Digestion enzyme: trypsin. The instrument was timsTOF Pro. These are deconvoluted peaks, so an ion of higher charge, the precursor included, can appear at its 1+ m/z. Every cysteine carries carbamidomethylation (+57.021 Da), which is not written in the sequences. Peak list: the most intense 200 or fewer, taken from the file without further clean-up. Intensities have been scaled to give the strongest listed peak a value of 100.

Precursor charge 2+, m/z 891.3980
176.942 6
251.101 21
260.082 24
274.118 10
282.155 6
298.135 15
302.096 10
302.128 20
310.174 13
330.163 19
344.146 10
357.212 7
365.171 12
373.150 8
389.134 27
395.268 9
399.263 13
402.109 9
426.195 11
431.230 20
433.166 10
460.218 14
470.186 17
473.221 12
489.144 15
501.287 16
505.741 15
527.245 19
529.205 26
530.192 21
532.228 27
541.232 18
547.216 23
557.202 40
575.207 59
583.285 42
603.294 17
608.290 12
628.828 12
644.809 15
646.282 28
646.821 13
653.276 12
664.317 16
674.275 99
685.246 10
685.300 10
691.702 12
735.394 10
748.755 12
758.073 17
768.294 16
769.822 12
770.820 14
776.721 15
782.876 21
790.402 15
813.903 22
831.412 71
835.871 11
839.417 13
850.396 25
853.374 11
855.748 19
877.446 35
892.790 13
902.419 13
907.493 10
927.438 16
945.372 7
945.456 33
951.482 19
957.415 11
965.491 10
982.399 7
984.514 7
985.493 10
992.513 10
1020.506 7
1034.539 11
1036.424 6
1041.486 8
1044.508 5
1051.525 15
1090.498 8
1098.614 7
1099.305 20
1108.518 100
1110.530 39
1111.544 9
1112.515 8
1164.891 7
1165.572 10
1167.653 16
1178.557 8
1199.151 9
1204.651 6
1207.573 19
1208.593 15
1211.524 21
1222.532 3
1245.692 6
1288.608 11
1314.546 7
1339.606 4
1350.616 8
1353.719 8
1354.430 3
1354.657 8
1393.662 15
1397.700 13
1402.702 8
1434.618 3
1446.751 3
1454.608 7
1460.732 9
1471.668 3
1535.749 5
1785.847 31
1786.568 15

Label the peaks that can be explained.
y8	1108.518
b6	674.275
y6	831.412
b5	575.207
y4	583.285
b5-18	557.202
y7	945.456
a6	646.282
b4	389.134
b3	260.082
a5	547.216
y9	1207.573
y7-18	927.438
y10	1393.662
y2	310.174
y7^2	473.221
int DGE	302.096
int GEW	373.150
y8-18	1090.498
b12-18	1454.608

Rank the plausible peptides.
SDGEWVYNTFCIYK
Estimated confidence: 99%